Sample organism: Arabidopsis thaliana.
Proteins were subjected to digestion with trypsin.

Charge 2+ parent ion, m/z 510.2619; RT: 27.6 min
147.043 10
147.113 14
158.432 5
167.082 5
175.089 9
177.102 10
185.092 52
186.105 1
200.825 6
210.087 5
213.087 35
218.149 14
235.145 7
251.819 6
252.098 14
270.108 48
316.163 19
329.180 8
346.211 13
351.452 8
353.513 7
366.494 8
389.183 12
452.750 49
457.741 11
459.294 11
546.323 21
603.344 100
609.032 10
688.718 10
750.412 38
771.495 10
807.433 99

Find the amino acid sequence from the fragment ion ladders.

A neutral mass of 1018.509 Da follows from the precursor at m/z 510.2619 with charge 2+.

From a start of water plus a proton (19.018), the y ions read from the C-terminal end:
y1 147.113: +128.095 = K
y2 218.149: +71.036 = A
y3 346.211: +128.062 = Q
y4 459.294: +113.083 = L/I
y5 546.323: +87.029 = S
y6 603.344: +57.021 = G
y7 750.412: +147.068 = F
y8 807.433: +57.021 = G
Final y -> MH+: 212.08 = tentatively D + P, order unknown

b ions read from the N-terminal end; the starting point is a proton (1.007):
b2 213.087: +212.080 = tentatively D + P, order unknown
b3 270.108: +57.021 = G

So far the sequence reads <212.080>GFGSLQAK, with masses in place of the unread parts. I and L are not distinguished.

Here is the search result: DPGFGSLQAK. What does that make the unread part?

Gap 212.080 -> DP (212.080)
Its calculated mass is 1018.508 Da, and the precursor gives 1018.509.

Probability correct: 99%
Matched peaks: y6 603.344; y8 807.433; a2 185.092; y9++ 452.750; b3 270.108; y7 750.412; b2 213.087; y5 546.323; y1 147.113; y2 218.149; b3-H2O 252.098; y3 346.211; y4 459.294; y3-NH3 329.180